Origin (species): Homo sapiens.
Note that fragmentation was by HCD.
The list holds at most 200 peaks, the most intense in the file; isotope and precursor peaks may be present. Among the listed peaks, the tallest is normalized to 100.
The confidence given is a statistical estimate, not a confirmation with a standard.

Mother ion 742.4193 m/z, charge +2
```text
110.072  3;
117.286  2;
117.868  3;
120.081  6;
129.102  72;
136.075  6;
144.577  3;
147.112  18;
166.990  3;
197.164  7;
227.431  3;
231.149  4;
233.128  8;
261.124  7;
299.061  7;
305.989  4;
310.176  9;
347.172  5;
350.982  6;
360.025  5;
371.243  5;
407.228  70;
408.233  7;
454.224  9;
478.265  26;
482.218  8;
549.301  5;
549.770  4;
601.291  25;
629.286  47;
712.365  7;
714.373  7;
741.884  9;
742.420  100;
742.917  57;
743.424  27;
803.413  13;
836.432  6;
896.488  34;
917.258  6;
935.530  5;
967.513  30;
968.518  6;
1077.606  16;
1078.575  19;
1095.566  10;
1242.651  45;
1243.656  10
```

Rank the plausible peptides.
KIFQAALYAAPYK
Confidence: very high

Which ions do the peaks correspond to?
742.42 = precursor^2, 129.10 = y1-H2O, 407.23 = y3, 742.92 = precursor^2 13C, 1242.65 = y11, 896.49 = y8, 967.51 = y9, 743.42 = precursor^2 13C2, 478.27 = y4, 147.11 = y1, 1077.61 = b10, 1095.57 = y10, 1243.66 = y11 13C, 310.18 = y2, 233.13 = int PY-CO, 261.12 = int PY, 408.23 = y3 13C, 712.37 = y6, 968.52 = y9 13C, 120.08 = immonium F, 136.08 = immonium Y, 935.53 = b8, 347.17 = int FQA, 371.24 = b3-H2O, 549.30 = y5

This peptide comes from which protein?
Glycolipid transfer protein (GLTP, Q9NZD2), residues 146 to 158.

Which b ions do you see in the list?
b8 and b10.

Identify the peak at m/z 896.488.
That peak, m/z 896.488, is y8: the last 8 residues (ALYAAPYK), charge 1+.

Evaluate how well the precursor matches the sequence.
Since the calculated m/z is 742.4190, the error works out to +0.4 ppm.